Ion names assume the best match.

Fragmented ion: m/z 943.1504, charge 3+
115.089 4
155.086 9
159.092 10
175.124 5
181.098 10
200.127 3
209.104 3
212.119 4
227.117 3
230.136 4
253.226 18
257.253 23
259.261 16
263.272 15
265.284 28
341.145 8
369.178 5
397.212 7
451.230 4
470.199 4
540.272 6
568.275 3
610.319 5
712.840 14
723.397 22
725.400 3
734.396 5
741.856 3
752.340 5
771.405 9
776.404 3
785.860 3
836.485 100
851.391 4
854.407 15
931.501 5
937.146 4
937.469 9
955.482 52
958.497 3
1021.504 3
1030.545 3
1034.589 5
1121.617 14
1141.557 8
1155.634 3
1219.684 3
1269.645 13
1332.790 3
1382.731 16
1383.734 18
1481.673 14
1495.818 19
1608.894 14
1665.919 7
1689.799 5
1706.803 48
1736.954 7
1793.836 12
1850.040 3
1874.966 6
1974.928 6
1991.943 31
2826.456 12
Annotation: 836.485: b5 | 955.482: y9 | 1706.803: y16 | 1991.943: y19 | 723.397: b4 | 1121.617: b8 | 712.840: y13++ | 1481.673: y14 | 1793.836: y17 | 159.092: Imm-W | 937.469: prec-NH3+++ | 771.405: y7 | 341.145: int(GPGE) | 1141.557: y10 | 1974.928: y19-NH3 | 1034.589: b7 | 1689.799: y16-NH3 | 610.319: b3 | 937.146: prec-H2O+++ | 470.199: int(PGEW) | 568.275: int(PTSPQG)
Call: (+304.21)-SMSLIPTSPQGPGEWPSPEELGAR
Confidence: 0.90
Intensity explained: 53% | Bonds covered: 10 of 23
Probably mixed in: (+304.21)-GHLDNISNNLLIGAINIENGK(+304.21), charge 3, m/z 943.20; its peaks: 1269.645: b9 | 1382.731: b10 | 1495.818: b11 | 1608.894: b12 | 1665.919: b13 | 1736.954: b14 | 1850.040: b15

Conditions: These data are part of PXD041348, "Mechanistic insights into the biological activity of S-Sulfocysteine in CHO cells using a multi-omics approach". The sample analysed here came from Cricetulus griseus. enzyme=trypsin. The mass spectrometer used for acquisition was timsTOF Pro.